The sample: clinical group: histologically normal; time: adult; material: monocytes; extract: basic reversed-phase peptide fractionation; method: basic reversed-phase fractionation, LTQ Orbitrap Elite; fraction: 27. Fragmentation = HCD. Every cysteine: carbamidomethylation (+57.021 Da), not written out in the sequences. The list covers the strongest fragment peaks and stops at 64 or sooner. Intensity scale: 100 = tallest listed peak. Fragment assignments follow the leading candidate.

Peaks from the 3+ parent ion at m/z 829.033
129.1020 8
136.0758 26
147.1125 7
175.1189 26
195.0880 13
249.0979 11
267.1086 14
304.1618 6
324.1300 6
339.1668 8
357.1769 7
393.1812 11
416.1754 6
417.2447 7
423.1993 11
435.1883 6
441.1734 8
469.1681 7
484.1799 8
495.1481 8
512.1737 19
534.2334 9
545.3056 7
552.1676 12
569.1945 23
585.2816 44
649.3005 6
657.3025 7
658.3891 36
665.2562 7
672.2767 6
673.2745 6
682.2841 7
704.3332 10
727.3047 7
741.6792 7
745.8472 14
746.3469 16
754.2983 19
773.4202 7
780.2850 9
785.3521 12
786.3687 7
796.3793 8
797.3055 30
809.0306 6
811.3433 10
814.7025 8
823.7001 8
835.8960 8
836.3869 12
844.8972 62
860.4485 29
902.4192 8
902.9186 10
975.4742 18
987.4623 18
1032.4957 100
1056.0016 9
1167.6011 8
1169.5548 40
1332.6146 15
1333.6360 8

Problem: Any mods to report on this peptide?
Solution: Yes, report carbamylation on the N-terminus.

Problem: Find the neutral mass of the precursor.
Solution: First m/z − 1.00728, then × 3: 2484.077 Da.

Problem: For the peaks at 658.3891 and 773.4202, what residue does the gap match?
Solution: That is a gap of 115.0311, so it matches aspartate (D) (residue mass 115.0269).

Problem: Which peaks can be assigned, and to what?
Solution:
175.1189 → y1
304.1618 → y2
417.2447 → y3
545.3056 → y4
658.3891 → y5
773.4202 → y6
860.4485 → y7
975.4742 → y8
1032.4957 → y9
1169.5548 → y10
585.2816 → y10++
1332.6146 → y11
745.8472 → y13++
844.8972 → y15++
902.4192 → y16++
987.4623 → y18++
1056.0016 → y19++
704.3332 → y19+++
512.1737 → b4
569.1945 → b5
682.2841 → b6
797.3055 → b7
727.3047 → b13++
835.8960 → y15-H2O++
836.3869 → y15-NH3++
484.1799 → a4
195.0880 → internal-HG
249.0979 → internal-EH-H2O
267.1086 → internal-EH
324.1300 → internal-EHG
357.1769 → internal-DLQ
423.1993 → internal-HGID
657.3025 → internal-PTGTYH
136.0758 → imm Y
746.3469 → y13++ 13C
902.9186 → y16++ 13C

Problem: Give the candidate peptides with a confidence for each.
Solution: (carb)-SDEHGIDPTGTYHGDSDLQLER [firm]